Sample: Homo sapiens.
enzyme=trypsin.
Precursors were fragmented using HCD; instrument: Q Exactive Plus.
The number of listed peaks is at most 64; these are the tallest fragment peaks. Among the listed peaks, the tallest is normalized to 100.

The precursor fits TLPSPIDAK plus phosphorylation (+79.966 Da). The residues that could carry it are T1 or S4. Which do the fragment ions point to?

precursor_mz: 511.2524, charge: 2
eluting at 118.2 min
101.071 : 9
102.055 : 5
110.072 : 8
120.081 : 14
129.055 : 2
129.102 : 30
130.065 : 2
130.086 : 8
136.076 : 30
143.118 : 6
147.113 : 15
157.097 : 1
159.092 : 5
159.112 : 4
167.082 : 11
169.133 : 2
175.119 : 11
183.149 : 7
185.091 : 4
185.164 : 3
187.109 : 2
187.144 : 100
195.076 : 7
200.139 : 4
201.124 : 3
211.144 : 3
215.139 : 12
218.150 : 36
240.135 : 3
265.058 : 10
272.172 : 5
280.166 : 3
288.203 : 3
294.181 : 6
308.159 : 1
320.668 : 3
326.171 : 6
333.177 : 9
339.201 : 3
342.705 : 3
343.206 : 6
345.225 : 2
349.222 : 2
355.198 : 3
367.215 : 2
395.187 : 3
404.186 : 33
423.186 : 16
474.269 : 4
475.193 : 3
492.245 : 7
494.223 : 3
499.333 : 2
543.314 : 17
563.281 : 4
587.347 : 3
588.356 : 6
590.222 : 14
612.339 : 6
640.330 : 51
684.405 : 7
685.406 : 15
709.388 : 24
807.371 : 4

The ions b2 at 215.139, y7^2+ at 404.186 and y7 at 807.371 fit S4 and not T1. The answer is S4, corresponding to TLPS(+79.97)PIDAK.

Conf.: 0.99
Annotated peaks: 129.102 [y1-18]; 130.086 [y1-17]; 147.113 [y1]; 183.149 [internal-LP-28]; 187.144 [a2]; 200.139 [y2-18]; 201.124 [y2-17]; 211.144 [internal-LP]; 215.139 [b2]; 218.150 [y2]; 265.058 [internal-PS(+79.97)]; 294.181 [b3-18]; 326.171 [internal-PID]; 333.177 [y3]; 355.198 [y7-98^2+]; 404.186 [y7^2+]; 475.193 [internal-LPS(+79.97)P]; 543.314 [y5]; 590.222 [internal-PS(+79.97)PID]; 612.339 [y6-98]; 709.388 [y7-98]; 807.371 [y7]